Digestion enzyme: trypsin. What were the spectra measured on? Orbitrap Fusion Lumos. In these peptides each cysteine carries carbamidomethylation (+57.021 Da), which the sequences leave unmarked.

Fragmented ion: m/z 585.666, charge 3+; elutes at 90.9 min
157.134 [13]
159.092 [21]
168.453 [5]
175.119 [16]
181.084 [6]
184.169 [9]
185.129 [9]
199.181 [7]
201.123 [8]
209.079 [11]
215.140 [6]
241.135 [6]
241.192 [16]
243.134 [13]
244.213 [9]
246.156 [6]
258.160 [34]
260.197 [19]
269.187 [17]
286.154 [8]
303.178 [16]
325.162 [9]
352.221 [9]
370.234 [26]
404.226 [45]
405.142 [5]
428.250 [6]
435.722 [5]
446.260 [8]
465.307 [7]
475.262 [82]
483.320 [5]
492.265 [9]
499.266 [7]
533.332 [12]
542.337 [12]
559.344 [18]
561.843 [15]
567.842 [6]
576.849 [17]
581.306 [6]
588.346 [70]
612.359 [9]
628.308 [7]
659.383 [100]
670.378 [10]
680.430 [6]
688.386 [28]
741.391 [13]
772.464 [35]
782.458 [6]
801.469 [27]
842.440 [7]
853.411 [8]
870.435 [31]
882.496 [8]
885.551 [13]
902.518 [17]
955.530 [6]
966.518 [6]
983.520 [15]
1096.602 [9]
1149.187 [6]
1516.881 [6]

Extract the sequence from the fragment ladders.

Neutral precursor mass: 1753.976 Da, from m/z 585.666 at charge 3+.

Beginning at water plus a proton (19.018), read the y ions from the C-terminus:
y1 175.119: +156.101 = R
y2 246.156: +71.037 = A
y3 303.178: +57.022 = G
y4 404.226: +101.048 = T
y5 475.262: +71.036 = A
y6 588.346: +113.084 = L/I
y7 659.383: +71.037 = A
y8 772.464: +113.081 = L/I
y9 885.551: +113.087 = L/I
From: last y ion; to: whole peptide (MH+); difference: 869.43 = a gap of unknown composition

b series, N-terminal end first, starting from the mass of a proton (1.007):
b2 286.154: +285.147 = a gap (could be E + R, or V + W, in either order)
b(n) 499.266: +213.112 = a gap (could be G + R, or N + V, in either order)
b(n) 628.308: +129.042 = E
b(n) 741.391: +113.083 = L/I
b(n) 870.435: +129.044 = E
b(n) 983.520: +113.085 = L/I
b(n) 1096.602: +113.082 = L/I

Combined: {285.147}{213.112}ELELLALATGAR. These steps give only the mass of each gap. L stands for leucine or isoleucine, which have the same mass.

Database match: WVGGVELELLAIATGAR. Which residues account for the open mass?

The gap of 285.147 is WV, calculated 285.148.
The gap of 213.112 is GGV, calculated 213.111.
Whole peptide: calculated 1753.973 Da, measured 1753.976.

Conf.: 99%
Assignments: 157.134 is int. LA-CO; 159.092 is imm(W); 175.119 is y1; 185.129 is int. LA; 215.140 is int. EL-CO; 243.134 is int. EL; 246.156 is y2; 258.160 is a2; 286.154 is b2; 303.178 is y3; 325.162 is b3-H2O; 404.226 is y4; 475.262 is y5; 499.266 is b5; 588.346 is y6; 628.308 is b6; 659.383 is y7; 741.391 is b7; 772.464 is y8; 842.440 is a8; 870.435 is b8; 885.551 is y9; 955.530 is a9; 983.520 is b9; 1096.602 is b10